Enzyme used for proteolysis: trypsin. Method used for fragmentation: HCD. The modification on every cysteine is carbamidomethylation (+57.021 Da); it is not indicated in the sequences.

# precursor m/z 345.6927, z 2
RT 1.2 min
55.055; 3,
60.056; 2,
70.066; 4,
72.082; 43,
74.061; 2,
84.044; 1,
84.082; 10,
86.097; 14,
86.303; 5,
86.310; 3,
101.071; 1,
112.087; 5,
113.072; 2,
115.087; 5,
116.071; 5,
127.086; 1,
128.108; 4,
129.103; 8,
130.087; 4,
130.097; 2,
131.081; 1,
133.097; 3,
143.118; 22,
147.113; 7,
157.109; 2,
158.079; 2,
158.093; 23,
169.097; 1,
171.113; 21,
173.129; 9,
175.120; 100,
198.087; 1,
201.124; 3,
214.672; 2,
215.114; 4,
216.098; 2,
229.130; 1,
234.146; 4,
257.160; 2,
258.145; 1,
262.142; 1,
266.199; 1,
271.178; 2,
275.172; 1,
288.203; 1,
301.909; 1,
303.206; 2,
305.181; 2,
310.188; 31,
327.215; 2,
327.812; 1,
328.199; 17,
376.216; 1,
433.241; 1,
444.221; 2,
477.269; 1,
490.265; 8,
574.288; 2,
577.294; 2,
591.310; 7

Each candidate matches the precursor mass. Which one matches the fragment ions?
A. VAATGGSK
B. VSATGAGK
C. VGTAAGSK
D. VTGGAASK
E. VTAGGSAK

Option D: VTGGAASK.

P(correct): 0.99
Explained peaks: {"147.113": "y1", "234.146": "y2", "305.181": "y3", "376.216": "y4", "433.241": "y5", "490.265": "y6", "591.310": "y7", "201.124": "b2", "258.145": "b3", "129.103": "y1-H2O", "130.087": "y1-NH3", "574.288": "y7-NH3", "173.129": "a2", "198.087": "int(TGG-H2O)", "216.098": "int(TGG)", "72.082": "imm. V", "74.061": "imm. T", "84.082": "imm. K-NH3"}